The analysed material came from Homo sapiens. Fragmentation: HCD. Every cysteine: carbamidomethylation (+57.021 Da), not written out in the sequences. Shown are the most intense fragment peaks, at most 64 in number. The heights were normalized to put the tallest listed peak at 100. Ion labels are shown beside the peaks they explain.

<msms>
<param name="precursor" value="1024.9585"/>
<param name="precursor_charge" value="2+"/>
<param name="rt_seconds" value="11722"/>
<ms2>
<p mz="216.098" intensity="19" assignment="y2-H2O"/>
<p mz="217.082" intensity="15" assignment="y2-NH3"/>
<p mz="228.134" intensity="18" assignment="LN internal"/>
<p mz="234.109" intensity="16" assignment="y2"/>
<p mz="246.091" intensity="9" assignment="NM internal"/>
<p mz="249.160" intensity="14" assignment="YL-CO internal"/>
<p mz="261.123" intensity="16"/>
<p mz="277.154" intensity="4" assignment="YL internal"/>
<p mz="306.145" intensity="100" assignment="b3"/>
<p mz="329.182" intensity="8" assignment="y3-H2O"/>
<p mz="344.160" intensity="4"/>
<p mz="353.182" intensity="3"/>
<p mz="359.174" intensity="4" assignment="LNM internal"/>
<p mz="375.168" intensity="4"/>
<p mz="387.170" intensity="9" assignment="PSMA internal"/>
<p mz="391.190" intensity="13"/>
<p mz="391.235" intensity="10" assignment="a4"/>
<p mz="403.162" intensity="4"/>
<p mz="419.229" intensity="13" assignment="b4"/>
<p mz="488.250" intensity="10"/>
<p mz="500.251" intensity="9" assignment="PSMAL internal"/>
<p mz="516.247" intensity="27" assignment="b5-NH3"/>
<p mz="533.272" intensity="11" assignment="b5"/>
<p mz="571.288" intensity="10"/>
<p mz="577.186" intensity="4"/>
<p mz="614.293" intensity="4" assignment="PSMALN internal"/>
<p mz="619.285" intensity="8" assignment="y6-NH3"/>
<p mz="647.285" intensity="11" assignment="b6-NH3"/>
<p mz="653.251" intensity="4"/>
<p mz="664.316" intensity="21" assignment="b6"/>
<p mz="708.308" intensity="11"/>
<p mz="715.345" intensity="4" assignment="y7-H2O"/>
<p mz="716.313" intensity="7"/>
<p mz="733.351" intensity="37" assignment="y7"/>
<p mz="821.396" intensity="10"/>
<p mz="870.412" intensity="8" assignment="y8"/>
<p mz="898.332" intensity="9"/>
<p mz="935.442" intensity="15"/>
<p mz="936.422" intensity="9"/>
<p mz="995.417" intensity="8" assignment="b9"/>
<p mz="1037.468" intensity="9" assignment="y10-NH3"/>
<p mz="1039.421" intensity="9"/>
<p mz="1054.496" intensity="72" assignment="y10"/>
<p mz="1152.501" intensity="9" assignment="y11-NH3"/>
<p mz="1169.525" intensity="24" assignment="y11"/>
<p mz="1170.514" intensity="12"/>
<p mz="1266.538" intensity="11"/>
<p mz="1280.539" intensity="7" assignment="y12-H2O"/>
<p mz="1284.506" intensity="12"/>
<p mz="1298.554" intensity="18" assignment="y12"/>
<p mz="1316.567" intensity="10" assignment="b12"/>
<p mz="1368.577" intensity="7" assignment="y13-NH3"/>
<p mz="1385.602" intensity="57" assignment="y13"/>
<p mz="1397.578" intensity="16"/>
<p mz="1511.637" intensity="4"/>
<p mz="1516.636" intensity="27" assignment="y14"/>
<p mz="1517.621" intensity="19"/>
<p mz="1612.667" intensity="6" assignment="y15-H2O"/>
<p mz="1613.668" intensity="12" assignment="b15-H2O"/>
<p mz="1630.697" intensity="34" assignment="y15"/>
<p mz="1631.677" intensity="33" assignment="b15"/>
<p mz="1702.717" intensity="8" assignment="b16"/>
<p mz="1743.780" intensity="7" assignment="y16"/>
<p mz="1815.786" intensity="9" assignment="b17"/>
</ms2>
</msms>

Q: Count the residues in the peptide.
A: The peptide is 19 residues long.

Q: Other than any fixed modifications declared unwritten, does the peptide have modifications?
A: No modifications to list.

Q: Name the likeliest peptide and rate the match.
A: AAYLNMSEDPSHPSMALNT
Probability correct: 99%

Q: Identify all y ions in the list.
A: y2, y7, y8, y10, y11, y12, y13, y14, y15 and y16.

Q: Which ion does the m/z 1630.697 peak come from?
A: The ion y15 gives the peak at m/z 1630.697; it corresponds to the last 15 residues (NMSEDPSHPSMALNT), charge 1+.

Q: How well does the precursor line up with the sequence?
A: With a calculated m/z of 1024.9562, the error comes to +2.2 ppm.

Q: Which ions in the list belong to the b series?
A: b3, b4, b5, b6, b9, b12, b15, b16 and b17.